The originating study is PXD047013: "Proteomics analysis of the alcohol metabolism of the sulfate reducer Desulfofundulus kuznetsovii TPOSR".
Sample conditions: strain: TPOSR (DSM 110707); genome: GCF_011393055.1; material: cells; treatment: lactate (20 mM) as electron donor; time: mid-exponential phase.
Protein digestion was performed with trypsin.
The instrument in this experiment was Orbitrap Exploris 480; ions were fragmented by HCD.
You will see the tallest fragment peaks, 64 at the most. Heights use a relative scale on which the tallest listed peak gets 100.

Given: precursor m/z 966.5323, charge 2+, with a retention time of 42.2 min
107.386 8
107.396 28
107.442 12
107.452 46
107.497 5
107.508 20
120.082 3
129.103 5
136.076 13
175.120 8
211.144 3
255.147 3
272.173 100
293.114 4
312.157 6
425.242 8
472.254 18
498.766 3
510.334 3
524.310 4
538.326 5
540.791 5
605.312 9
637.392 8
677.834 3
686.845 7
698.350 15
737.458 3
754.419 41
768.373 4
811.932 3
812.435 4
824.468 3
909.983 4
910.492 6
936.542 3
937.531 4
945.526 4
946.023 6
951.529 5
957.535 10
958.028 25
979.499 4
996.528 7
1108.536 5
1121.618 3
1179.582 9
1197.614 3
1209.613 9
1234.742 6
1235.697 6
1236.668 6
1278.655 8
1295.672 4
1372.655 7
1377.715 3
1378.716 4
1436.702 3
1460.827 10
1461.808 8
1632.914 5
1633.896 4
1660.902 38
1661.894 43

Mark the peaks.
y1 (175.120); y2 (272.173); y4 (472.254); y6 (698.350); y9 (996.528); y9++ (498.766); y12 (1295.672); y14++ (754.419); y15++ (811.932); b2 (211.144); b4 (425.242); b5 (538.326); b6 (637.392); b9 (936.542); b14 (1460.827); b16 (1660.902); y2-NH3 (255.147); y9-NH3 (979.499); y10-NH3 (1108.536); y11-NH3 (1179.582); y12-NH3 (1278.655); y13-NH3 (1377.715); a5 (510.334); precursor-H2O++ (957.535); precursor-NH3++ (958.028); internal PVD (312.157); internal PVDLV (524.310); y15++ M+1 (812.435); y13-NH3 M+1 (1378.716); b16 M+1 (1661.894)

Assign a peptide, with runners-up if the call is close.
LPVDLVVAEAARPEAEPR, confident

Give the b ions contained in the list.
b2, b4, b5, b6, b9, b14 and b16.

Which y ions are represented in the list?
y1, y2, y4, y6, y9, y12, y14 and y15.

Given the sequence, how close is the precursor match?
The calculated value is m/z 966.5311, and the resulting error is +1.3 ppm.